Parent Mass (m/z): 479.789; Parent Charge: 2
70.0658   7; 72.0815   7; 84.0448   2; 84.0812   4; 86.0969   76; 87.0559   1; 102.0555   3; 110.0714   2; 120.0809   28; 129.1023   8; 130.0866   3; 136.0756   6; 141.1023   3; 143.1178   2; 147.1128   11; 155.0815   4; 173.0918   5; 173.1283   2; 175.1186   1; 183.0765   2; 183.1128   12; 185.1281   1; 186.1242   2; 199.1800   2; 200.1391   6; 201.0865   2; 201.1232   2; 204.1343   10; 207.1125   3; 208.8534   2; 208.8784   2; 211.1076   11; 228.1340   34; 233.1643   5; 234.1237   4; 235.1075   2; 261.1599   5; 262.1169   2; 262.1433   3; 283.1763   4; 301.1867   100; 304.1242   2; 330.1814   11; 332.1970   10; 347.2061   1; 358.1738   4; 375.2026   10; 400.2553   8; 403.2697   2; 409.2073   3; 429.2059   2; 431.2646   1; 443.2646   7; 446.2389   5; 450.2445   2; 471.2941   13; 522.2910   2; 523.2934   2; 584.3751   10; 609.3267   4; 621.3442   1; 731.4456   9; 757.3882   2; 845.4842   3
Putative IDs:
#1 LNFLAVPGK: very high
PTMs: none
Intensity explained: 81%
Cleavages seen: 8 of 8
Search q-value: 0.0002
Neutral mass: 957.563 Da
Residues whose order the peaks leave open: none
Fragment matches: 301.1867 (y3), 86.0969 (imm(L/I)), 228.1340 (b2), 120.0809 (imm(F)), 471.2941 (y5), 211.1076 (b2-17), 147.1128 (y1), 375.2026 (b3), 204.1343 (y2), 584.3751 (y6), 332.1970 (internal-FLA), 731.4456 (y7), 129.1023 (y1-18), 400.2553 (y4), 72.0815 (imm(V)), 70.0658 (imm(P)), 200.1391 (a2), 446.2389 (internal-NFLA), 261.1599 (internal-FL), 233.1643 (internal-FL-28), 283.1763 (y3-18), 155.0815 (internal-PG), 84.0812 (imm(K-17)), 234.1237 (internal-NF-28), 358.1738 (b3-17), 130.0866 (y1-17), 845.4842 (y8), 262.1169 (internal-NF), 186.1242 (y2-18), 431.2646 (internal-FLAV), 87.0559 (imm(N)), 185.1281 (internal-LA), 347.2061 (a3)

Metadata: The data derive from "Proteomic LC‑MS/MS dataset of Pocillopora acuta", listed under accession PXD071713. Biological source: Pocillopora acuta. Recorded for this sample: material: whole larvae (pool of 10); time: stage 4 settler. The digesting enzyme was trypsin. MS2 spectra: HCD, acquired on Q Exactive HF.